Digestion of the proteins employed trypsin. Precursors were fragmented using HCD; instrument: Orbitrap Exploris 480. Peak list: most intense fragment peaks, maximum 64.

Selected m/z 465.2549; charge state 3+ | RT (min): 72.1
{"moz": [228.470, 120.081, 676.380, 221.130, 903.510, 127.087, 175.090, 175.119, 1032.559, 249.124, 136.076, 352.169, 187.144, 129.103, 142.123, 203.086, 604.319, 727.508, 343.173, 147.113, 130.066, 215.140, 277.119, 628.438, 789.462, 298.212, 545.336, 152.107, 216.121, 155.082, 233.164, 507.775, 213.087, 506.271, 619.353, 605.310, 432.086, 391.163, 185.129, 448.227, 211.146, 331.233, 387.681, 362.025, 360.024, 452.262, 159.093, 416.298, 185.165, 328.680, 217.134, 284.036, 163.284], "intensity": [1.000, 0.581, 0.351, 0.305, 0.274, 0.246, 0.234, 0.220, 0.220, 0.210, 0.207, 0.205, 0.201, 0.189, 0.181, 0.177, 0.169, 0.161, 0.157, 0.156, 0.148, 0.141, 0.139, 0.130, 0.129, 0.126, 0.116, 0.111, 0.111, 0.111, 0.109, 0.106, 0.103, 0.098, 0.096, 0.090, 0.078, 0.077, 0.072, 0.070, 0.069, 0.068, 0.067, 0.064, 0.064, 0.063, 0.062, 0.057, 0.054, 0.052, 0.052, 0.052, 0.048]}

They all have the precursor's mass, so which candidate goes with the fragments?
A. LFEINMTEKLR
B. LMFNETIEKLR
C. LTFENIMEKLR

LTFENIMEKLR (C). In terms of matched b and y ions, the counts are 3 for A, 3 for B and 9 for C.

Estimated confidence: very strong, 99%
Matched peaks:
175.119: y1
416.298: y3
545.336: y4
676.380: y5
789.462: y6
903.510: y7
452.262: y7++
1032.559: y8
215.140: b2
507.775: y8-H2O++
187.144: a2
391.163: int FEN
120.081: imm(F)